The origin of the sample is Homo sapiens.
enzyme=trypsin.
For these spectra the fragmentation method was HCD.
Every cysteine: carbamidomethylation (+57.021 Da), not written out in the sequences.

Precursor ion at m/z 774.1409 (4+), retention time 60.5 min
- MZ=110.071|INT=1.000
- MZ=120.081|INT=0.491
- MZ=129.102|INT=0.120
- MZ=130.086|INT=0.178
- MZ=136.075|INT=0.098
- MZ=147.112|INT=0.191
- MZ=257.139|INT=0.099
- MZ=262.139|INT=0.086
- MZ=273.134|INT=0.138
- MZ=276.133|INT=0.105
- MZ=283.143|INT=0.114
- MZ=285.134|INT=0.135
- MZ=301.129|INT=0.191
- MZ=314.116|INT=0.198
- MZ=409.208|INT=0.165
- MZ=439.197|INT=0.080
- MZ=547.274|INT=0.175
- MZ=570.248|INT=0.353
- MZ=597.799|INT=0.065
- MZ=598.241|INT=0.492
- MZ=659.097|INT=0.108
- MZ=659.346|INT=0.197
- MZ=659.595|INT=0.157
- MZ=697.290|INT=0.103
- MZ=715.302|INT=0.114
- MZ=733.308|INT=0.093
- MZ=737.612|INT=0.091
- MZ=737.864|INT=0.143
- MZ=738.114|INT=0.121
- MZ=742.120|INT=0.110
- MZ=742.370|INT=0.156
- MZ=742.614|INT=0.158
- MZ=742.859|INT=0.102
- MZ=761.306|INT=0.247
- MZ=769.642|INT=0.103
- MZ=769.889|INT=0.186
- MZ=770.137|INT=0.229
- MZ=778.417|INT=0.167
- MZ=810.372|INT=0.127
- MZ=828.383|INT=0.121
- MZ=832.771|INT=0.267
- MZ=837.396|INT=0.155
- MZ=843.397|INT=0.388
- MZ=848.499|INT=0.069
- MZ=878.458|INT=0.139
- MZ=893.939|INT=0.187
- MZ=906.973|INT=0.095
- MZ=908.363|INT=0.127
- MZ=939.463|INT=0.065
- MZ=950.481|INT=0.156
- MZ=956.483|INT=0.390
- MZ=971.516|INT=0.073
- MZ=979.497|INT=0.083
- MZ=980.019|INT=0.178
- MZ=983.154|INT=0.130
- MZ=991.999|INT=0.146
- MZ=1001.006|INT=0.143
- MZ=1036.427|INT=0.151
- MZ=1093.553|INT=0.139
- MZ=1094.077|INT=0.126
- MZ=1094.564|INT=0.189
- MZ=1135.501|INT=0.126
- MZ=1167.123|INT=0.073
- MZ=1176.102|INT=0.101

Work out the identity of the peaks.
110.071: imm H; 598.241: b(5); 120.081: imm F; 956.483: y(7); 843.397: y(6); 570.248: a(5); 832.771: y(20)^3; 761.306: b(6); 770.137: parent-NH3^4 M+1; 314.116: b(3); 147.112: y(1); 301.129: internal HY; 893.939: b(15)^2; 769.889: parent-NH3^4; 980.019: y(16)^2; 130.086: y(1)-NH3; 547.274: y(8)^2; 778.417: y(19)^3; 409.208: y(3); 950.481: b(16)^2; 837.396: b(14)^2; 1036.427: b(8); 991.999: b(17)-H2O^2; 1001.006: b(17)^2; 878.458: y(21)^3; 273.134: internal HY-CO; 285.134: internal FH; 983.154: b(24)^3; 1135.501: b(9); 129.102: y(1)-H2O; 276.133: internal FQ; 769.642: parent-H2O^4; 257.139: internal FH-CO; 136.075: imm Y; 733.308: a(6); 262.139: y(2); 439.197: internal YFQ; 1167.123: y(19)^2; 971.516: y(16)-NH3^2; 939.463: y(7)-NH3; 597.799: y(9)^2

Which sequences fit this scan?
[Gln->pyro-Glu]-QAMFHYFQVPDRLGILTHLYRDFDK [0.99]

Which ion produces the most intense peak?
The ion imm H gives the peak at m/z 110.071; it corresponds to the immonium ion of histidine.